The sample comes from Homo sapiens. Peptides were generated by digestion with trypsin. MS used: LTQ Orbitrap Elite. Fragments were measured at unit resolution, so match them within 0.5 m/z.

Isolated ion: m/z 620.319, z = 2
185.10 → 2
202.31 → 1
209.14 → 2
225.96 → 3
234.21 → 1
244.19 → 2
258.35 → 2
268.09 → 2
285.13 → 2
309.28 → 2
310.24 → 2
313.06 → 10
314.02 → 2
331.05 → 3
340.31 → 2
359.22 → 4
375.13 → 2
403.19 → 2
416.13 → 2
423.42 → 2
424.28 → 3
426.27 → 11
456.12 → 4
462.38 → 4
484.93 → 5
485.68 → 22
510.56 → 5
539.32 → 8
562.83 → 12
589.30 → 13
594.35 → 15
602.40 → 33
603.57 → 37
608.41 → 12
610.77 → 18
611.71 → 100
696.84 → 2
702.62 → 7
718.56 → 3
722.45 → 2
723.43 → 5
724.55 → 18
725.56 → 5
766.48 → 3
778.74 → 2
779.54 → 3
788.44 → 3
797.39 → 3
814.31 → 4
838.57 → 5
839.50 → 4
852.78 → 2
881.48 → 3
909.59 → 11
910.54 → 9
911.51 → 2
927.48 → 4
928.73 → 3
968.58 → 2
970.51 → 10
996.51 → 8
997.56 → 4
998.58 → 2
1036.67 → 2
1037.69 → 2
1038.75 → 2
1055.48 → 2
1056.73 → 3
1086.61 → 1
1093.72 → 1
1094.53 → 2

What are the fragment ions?
y(1)	185.10
y(2) or b(4)-H2O	313.06
b(4)	331.05
y(3)	426.27
y(4)	539.32
precursor-H2O²⁺	611.71
y(6)	724.55
y(6) M+1	725.56
b(9)-NH3	797.39
b(9)	814.31
y(8)	909.59
b(10)	927.48
b(11)	1055.48

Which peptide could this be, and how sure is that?
1. GSGEGQGQILQR[Label:13C(6)15N(4)] (0.99)

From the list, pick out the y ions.
y1, y3, y4, y6 and y8.

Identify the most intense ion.
The peak at m/z 611.71 is assigned to precursor-H2O²⁺, which represents the whole peptide after loss of water.